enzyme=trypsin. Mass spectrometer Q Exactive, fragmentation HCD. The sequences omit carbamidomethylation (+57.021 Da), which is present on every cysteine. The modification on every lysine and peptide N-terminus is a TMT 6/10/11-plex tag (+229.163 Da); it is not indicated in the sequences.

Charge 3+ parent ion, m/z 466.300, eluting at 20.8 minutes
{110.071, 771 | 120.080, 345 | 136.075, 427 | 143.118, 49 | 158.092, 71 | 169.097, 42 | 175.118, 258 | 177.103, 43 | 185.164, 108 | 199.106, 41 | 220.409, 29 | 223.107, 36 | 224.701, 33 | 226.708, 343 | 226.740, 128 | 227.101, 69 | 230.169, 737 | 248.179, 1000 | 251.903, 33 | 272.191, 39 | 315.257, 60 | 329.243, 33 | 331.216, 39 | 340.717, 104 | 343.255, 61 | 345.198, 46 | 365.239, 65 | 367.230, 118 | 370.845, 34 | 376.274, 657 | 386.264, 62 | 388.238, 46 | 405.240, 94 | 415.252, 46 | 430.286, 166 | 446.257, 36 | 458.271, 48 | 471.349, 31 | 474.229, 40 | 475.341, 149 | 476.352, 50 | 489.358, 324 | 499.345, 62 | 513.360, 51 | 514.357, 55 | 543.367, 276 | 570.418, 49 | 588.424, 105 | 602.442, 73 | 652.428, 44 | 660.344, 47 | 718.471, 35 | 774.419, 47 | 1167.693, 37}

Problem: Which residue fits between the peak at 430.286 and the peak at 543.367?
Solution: The residue matching the gap of 113.081 is leucine or isoleucine (L/I), residue mass 113.084.

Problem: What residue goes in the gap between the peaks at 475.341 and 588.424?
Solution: Subtraction gives 113.083, which matches the residue mass of leucine or isoleucine (L/I) (113.084).

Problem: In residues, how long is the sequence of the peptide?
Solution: The peptide has 8 residues.

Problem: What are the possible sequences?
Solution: TVLHELVK (near certain)

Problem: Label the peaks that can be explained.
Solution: imm. H = 110.071, whole tag = 230.169, b_1 = 331.216, b_4 2+ = 340.717, y_1 = 376.274, b_5 2+ = 405.240, b_2 = 430.286, y_2 = 475.341, y_2 isotope = 476.352, b_3 = 543.367, y_3-H2O = 570.418, y_3 = 588.424

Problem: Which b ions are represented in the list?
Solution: b1, b2, b3, b4 and b5.

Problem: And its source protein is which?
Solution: Protein MOR1 (MOR1, Q94FN2), residues 1698 to 1705 (not unique: other genes encoding it, 2).

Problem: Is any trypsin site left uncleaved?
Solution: Missed sites: 0.